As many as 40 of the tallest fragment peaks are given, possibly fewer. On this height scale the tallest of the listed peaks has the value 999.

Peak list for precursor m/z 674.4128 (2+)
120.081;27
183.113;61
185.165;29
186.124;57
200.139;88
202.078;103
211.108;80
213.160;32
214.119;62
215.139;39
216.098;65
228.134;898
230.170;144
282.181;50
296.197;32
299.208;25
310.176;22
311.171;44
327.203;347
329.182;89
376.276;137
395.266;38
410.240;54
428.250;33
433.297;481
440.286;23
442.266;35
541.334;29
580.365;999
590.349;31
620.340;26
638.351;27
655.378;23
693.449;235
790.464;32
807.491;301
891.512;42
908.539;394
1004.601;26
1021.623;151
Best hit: LNVLTNIFGK(tmt), firm, 99%
Mods: a TMT 6/10/11-plex tag on K10
Formula: C60[13C]4H107N14[15N]O16
Theoretical neutral mass: 1346.8125 Da
Mass error: -1.1 ppm
Intensity explained: 93%
Bond coverage: 8 of 9
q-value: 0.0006
Residues whose order the peaks leave open: L1-N2
Ion assignments:
ion	m/z
immonium F	120.081
int. VL-CO	185.165
int. NV-CO	186.124
a2	200.139
b2-NH3	211.108
int. VL	213.160
int. NV	214.119
int. LT	215.139
int. TN	216.098
b2	228.134
whole tag	230.170
a3	299.208
b3-NH3	310.176
int. LTN-H2O	311.171
b3	327.203
int. LTN	329.182
y1	376.276
int. NVLT	428.250
y2	433.297
b4	440.286
int. LTNI	442.266
b5	541.334
y3	580.365
b6-NH3	638.351
b6	655.378
y4	693.449
y5-NH3	790.464
y5	807.491
y6-NH3	891.512
y6	908.539
y7-NH3	1004.601
y7	1021.623

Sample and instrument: In terms of species, the sample is from Chryseobacterium sp. P567. Conditions of this sample: strain: WX1; material: cells; time: 24 h; medium: doxycycline degradation medium. The protease used was trypsin. Fragmentation was carried out by HCD, with Orbitrap Exploris 480 as the instrument.